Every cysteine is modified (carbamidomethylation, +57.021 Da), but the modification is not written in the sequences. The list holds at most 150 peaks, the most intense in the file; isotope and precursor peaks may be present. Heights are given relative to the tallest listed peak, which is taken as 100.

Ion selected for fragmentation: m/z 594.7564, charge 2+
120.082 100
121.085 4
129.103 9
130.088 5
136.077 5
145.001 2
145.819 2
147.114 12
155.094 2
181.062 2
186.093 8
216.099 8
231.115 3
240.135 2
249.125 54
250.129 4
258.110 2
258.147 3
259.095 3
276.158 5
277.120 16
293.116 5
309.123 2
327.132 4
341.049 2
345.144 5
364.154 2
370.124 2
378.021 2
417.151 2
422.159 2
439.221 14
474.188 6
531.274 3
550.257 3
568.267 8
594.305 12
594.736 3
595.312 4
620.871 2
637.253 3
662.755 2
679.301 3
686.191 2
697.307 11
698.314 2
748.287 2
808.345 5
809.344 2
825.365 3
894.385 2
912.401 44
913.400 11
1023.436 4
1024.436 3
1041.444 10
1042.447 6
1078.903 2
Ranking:
#1 FESQEEYEK	secure, 99%
Chemical formula: C52H73N11O21; Share of listed intensity explained: 86%; Backbone bonds with an ion: 8 of 8; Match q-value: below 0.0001
Fragment ions: 120.082 -> imm. F, 121.085 -> imm. F isotope, 129.103 -> y1-H2O+, 130.088 -> y1-NH3+, 136.077 -> imm. Y, 147.114 -> y1+, 216.099 -> internal SQ, 249.125 -> a2+, 250.129 -> a2+ isotope, 258.110 -> internal QE, 258.147 -> y2-H2O+, 259.095 -> internal EE, 276.158 -> y2+, 277.120 -> b2+, 293.116 -> internal EY, 327.132 -> internal ESQ-H2O, 345.144 -> internal ESQ, 364.154 -> b3+, 422.159 -> internal EEY, 439.221 -> y3+, 474.188 -> internal ESQE, 550.257 -> y4-H2O+, 568.267 -> y4+, 679.301 -> y5-H2O+, 697.307 -> y5+, 698.314 -> y5+ isotope, 808.345 -> y6-NH3+, 809.344 -> y6-NH3+ isotope, 825.365 -> y6+, 894.385 -> y7-H2O+, 912.401 -> y7+, 913.400 -> y7+ isotope, 1023.436 -> y8-H2O+, 1024.436 -> y8-H2O+ isotope, 1041.444 -> y8+, 1042.447 -> y8+ isotope

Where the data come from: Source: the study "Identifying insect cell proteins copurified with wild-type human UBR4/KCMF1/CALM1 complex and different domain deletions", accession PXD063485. Sampled organism(s): Trichoplusia ni. The sample: strain: High Five cells; material: purified recombinant human UBR4/KCMF1/CALM1 complex with copurified insect proteins; extract: HisTrap affinity and size-exclusion purification. Digested with trypsin. Note that the data were acquired on Orbitrap Exploris 480 with HCD fragmentation.